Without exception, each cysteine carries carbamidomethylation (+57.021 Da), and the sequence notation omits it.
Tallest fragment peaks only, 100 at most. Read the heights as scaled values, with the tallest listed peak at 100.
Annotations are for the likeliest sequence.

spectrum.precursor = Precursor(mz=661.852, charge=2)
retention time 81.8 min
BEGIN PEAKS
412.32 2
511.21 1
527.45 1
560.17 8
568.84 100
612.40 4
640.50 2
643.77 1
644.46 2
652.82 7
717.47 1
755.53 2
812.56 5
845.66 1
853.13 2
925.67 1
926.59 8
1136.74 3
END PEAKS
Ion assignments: 412.32 y(4), 527.45 y(5) +D, 640.50 y(6) +L, 812.56 y(8) +GD, 926.59 y(9) +N, 1136.74 y(11) +PI, 568.84 y(11) 2+, 612.40 y(12) 2+ +S, 560.17 y(11)-H2O 2+, 652.82 precursor-H2O 2+
Ranked matches:
1) VSPINGDLDGLGR(+10) (confidence 99%)
Modified residues: a heavy SILAC label on R13; Monoisotopic mass: 1321.6865 Da; Intensity explained: 93%; Source protein: Uncharacterized protein (NWMN_2434, A0A0H3KAH3); Position in protein: 249-261; Stretches of unproven order: P3-I4, G6-D7, G10-R13

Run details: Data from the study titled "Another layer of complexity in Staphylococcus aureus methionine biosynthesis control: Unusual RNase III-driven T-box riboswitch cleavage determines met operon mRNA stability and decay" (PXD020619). Species: Staphylococcus aureus subsp. aureus str. Newman. The proteins underwent trypsin digestion. Ion dissociation was performed by CID. Fragment masses are of low resolution, good to about 0.5 m/z.